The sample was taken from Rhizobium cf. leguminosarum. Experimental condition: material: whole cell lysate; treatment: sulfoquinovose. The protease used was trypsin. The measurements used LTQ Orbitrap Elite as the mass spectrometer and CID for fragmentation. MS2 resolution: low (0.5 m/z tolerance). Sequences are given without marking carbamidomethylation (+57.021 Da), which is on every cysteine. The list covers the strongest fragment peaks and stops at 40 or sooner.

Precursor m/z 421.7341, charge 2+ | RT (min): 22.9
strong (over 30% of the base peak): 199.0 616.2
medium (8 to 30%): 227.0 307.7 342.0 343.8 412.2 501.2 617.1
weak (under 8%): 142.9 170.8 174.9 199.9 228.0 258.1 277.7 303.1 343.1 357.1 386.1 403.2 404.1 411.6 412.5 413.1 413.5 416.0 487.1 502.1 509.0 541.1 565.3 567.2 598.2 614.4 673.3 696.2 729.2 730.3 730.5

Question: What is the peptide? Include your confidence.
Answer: LLDPQEK
Chance of being right: 99%

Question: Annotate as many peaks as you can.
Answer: 199.0 -> a2, 227.0 -> b2, 342.0 -> b3, 404.1 -> y3, 501.2 -> y4, 502.1 -> y4 13C, 616.2 -> y5, 617.1 -> y5 13C, 729.2 -> y6, 730.3 -> y6 13C